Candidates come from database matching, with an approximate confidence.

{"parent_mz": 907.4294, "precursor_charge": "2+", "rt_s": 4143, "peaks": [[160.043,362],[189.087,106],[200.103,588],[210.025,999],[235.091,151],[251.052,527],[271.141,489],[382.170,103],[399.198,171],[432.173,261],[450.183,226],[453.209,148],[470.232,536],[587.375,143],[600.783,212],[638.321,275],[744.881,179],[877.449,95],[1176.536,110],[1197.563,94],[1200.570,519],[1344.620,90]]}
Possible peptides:
1. AQAQAPAPAADTATVQSTD | 90%
Elemental formula: C74H120N22O31; Intensity explained: 52%; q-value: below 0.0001
Peak labels:
* 189.087 = int. ST
* 200.103 = b2
* 235.091 = y2
* 271.141 = b3
* 382.170 = b4-NH3
* 399.198 = b4
* 432.173 = y4-H2O
* 450.183 = y4
* 453.209 = b5-NH3
* 470.232 = b5
* 638.321 = b7
* 877.449 = b10
* 1176.536 = y12
* 1344.620 = y14

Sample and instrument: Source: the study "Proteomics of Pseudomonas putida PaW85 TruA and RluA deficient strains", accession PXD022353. Organism: Pseudomonas putida KT2440. The study asks how loss of the tRNA pseudouridine synthases TruA or RluA changes the proteome of Pseudomonas putida, in relation to an elevated mutation frequency. Wild-type, truA deletion and rluA deletion strains were grown in three independent cultures each to mid-log phase and compared by label-free whole-cell proteomics. The proteins were cleaved with trypsin. Note that the instrument was LTQ Orbitrap XL.